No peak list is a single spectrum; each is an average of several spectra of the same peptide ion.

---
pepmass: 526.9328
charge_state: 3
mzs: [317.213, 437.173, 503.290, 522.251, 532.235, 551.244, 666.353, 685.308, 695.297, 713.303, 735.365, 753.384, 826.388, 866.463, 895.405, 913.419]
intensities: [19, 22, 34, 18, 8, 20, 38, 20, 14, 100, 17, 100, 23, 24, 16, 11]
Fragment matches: 317.213 [y3], 503.290 [y4], 666.353 [y5], 753.384 [y6], 866.463 [y7], 713.303 [b5], 826.388 [b6], 913.419 [b7], 735.365 [y6-18], 532.235 [b4-18], 695.297 [b5-18], 895.405 [b7-18], 685.308 [a5], 437.173 [internal-SYW]
Top hit: KEEYYLSYWIGK
Confidence: 90%
Calculated mass: 1577.7766 Da; Intensity explained: 92%; Backbone bonds with an ion: 5 of 11; Order taken from the database: K1-Y5, I10-K12

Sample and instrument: Origin (species): Zea mays. Spectra were acquired by CID fragmentation.